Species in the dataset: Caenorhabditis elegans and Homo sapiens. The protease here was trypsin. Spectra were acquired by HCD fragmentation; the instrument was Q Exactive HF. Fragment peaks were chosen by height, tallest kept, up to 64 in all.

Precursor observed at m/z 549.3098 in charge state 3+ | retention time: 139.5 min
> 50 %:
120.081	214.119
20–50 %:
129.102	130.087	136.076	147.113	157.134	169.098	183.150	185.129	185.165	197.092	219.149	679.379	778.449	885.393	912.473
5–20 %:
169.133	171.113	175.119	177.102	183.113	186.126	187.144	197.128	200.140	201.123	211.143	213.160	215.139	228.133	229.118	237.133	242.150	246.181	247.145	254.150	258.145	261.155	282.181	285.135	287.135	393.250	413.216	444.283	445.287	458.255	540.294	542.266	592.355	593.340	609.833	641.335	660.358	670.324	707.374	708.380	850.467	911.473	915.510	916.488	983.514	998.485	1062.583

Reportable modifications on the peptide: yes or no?
No, there is none to report.

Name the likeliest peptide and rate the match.
VNLTGVFHVSQAFVK
Conf.: firm
Alternatives: n/a

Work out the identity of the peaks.
120.081 (Imm-F) | 129.102 (y1-18) | 130.087 (y1-17) | 147.113 (y1) | 186.126 (a2) | 187.144 (int. LT-28) | 197.092 (b2-17) | 197.128 (y3^2) | 200.140 (int. NL-28) | 214.119 (b2) | 215.139 (int. LT) | 219.149 (int. VF-28) | 228.133 (int. NL) | 237.133 (int. HV) | 246.181 (y2) | 247.145 (int. VF) | 258.145 (int. TGV) | 285.135 (int. FH) | 287.135 (int. SQA) | 393.250 (y3) | 458.255 (y8^2) | 592.355 (y5) | 609.833 (y11^2) | 660.358 (y12^2) | 679.379 (y6) | 708.380 (y13-17^2) | 778.449 (y7) | 850.467 (b8-18) | 915.510 (y8) | 1062.583 (y9)

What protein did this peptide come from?
(3R)-3-hydroxyacyl-CoA dehydrogenase (dhs-25, Q19246, Caenorhabditis elegans), residues 112 to 126.

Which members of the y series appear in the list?
y1, y2, y3, y5, y6, y7, y8, y9, y11 and y12.

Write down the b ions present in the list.
b2.

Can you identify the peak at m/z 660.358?
Ion: y12^2. m/z: 660.358. Corresponds to the last 12 residues (TGVFHVSQAFVK), charge 2+.